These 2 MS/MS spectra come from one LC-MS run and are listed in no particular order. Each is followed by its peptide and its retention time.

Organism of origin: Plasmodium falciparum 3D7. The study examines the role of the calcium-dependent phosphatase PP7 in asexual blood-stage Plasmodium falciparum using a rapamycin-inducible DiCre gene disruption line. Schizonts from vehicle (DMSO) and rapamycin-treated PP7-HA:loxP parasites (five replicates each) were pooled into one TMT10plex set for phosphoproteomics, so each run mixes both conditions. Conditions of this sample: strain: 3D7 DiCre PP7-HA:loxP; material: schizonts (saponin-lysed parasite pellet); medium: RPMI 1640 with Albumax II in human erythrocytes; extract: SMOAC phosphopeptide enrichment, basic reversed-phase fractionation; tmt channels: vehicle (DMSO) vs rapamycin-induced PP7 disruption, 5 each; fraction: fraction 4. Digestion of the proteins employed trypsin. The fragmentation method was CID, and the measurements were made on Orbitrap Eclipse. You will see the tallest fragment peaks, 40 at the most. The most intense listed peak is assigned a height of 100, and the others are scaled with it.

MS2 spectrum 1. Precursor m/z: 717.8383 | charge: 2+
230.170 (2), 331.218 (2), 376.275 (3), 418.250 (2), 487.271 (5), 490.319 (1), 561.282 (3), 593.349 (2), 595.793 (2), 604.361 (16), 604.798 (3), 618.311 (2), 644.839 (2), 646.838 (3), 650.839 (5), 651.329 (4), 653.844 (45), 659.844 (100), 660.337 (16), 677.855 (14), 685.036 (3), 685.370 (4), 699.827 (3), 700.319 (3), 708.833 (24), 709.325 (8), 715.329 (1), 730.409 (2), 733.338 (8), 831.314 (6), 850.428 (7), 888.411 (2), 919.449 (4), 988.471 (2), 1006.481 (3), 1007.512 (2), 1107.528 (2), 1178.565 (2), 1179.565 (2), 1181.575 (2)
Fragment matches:
y1: 376.275
y2: 490.319
y3: 604.361
y5: 850.428
b1: 331.218
b2: 418.250
b5: 831.314
y6-H3PO4: 919.449
y7-H3PO4: 1006.481
b3-H3PO4: 487.271
b4-H3PO4: 618.311
b5-H3PO4: 733.338
prec-H2O++: 708.833
prec-NH3++: 709.325
tag ion: 230.170
Possible peptides:
* (+229.16)-TSS(+79.97)MDNNK(+229.16): 98%
Retention time: 31.4 min

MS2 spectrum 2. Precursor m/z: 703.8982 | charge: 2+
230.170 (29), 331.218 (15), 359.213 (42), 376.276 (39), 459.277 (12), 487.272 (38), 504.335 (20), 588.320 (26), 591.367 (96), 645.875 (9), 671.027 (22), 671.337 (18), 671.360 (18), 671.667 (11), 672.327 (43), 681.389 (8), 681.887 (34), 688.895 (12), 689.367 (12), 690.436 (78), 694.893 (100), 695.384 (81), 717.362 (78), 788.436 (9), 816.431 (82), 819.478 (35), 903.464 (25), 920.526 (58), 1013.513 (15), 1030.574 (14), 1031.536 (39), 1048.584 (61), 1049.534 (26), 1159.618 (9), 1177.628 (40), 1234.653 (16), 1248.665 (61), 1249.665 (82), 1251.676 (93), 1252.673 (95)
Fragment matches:
y1: 376.276
y2: 504.335
y3: 591.367
y4: 690.436
y5: 819.478
y6: 920.526
y7: 1048.584
b1: 359.213
b2: 487.272
b3: 588.320
b4: 717.362
b5: 816.431
b6: 903.464
y7-H2O: 1030.574
b7-H2O: 1013.513
a1: 331.218
a2: 459.277
a4: 689.367
a5: 788.436
prec-H2O++: 694.893
prec-NH3++: 695.384
tag ion: 230.170
Possible peptides:
* (+229.16)-EQTEVSQK(+229.16): 99%
Retention time: 28.1 min